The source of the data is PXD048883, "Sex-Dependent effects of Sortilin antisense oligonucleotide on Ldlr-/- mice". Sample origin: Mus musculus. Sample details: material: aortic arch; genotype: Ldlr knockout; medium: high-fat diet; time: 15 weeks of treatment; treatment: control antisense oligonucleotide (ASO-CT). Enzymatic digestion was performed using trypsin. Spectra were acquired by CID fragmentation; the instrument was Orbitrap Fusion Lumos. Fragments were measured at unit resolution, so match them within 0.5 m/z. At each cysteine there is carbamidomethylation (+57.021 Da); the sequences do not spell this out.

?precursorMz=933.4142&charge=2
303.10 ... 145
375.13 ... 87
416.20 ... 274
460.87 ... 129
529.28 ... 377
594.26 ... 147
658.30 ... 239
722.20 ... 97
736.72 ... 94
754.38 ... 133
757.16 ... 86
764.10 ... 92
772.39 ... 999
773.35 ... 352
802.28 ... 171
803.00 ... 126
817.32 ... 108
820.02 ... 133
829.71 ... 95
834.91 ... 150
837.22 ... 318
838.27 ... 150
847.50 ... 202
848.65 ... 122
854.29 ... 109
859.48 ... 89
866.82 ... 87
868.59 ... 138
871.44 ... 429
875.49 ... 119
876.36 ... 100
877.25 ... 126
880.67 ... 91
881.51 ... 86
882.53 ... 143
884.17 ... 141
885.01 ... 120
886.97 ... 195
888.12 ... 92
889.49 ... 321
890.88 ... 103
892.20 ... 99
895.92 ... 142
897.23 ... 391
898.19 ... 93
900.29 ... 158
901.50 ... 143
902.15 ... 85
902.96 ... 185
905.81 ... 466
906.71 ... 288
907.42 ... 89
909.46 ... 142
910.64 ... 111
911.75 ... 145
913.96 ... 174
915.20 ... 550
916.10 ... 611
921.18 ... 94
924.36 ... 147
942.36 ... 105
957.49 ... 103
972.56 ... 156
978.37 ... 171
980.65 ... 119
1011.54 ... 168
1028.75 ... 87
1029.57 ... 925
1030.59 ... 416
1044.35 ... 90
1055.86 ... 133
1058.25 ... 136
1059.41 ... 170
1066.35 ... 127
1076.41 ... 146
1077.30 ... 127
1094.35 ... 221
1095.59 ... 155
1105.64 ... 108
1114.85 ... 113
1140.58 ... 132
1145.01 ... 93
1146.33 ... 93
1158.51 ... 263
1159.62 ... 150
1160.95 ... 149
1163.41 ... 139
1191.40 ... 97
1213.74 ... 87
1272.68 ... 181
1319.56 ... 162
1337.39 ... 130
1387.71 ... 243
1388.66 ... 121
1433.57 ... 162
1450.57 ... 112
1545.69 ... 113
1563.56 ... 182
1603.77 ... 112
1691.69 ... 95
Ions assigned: y2 (303.10), y3 (416.20), y4 (529.28), b5 (594.26), y5 (658.30), y6-18 (754.38), y6 (772.39), y6 iso1 (773.35), b7 (837.22), b7 iso1 (838.27), y7 (871.44), b8-17 (877.25), parent-18^2+ (924.36), y8 (972.56), y9-18 (1011.54), y9 (1029.57), y9 iso1 (1030.59), b10-18 (1076.41), b10 (1094.35), y10-18 (1140.58), y10 (1158.51), y10 iso1 (1159.62), b11-17 (1191.40), y11 (1272.68), b12 (1337.39), y12 (1387.71), y12 iso1 (1388.66), b13 (1450.57), b14 (1563.56), y14 (1603.77), b15 (1691.69)
ID: DM(ox)SEDNEGTVNELLQR
Match probability: 99%
Explained intensity: 43%
Bond coverage: 13 of 15
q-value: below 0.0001
Protein match: Dystrophin (Dmd, P11531)
Location: 1817-1832
Residues the ladder does not order: D1-M2, S3-E4